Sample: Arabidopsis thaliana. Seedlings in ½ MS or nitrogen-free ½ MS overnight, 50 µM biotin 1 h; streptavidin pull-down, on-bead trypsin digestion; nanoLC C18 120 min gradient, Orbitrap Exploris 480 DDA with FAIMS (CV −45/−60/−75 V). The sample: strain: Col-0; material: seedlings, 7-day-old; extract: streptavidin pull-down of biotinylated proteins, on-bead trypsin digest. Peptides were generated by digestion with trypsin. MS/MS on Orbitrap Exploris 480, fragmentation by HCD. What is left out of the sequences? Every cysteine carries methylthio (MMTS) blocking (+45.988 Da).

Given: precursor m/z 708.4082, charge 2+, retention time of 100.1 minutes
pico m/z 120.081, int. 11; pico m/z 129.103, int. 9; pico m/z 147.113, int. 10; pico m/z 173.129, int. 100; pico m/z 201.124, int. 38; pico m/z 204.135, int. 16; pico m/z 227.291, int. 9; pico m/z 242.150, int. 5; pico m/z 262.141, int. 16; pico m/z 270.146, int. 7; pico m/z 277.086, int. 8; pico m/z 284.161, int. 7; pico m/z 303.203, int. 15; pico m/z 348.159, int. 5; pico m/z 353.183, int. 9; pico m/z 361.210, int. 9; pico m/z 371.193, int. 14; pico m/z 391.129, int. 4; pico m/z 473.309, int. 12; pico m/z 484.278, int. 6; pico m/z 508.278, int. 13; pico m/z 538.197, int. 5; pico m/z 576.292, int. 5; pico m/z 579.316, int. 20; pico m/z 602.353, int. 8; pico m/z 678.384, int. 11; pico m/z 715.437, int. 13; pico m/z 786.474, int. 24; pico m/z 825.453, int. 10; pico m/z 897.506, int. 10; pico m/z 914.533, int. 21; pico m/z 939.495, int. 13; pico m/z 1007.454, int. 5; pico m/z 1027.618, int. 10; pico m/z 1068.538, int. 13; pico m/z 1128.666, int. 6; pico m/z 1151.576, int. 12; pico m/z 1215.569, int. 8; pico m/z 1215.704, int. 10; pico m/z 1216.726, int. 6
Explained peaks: {"147.113": "y1 +K", "204.135": "y2 +G", "303.203": "y3 +V", "473.309": "y5 +GI", "602.353": "y6 +E", "715.437": "y7 +L", "786.474": "y8 +A", "914.533": "y9 +Q", "1027.618": "y10 +L", "1128.666": "y11 +T", "1215.704": "y12 +S", "201.124": "b2 +SL", "129.103": "y1-H2O", "897.506": "y9-NH3", "270.146": "b3-H2O", "371.193": "b4-H2O", "484.278": "b5-H2O", "173.129": "a2", "242.150": "int(LQ)"}
Call: SLSTLQALEGIVGK
Match probability: 0.99
Modifications: none | Formula: C62H110N16O21 | Calculated monoisotopic mass: 1414.8031 Da | Explained intensity: 63% | Bond coverage: 11 of 13 | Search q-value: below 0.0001 | Observed mass: 1414.802 Da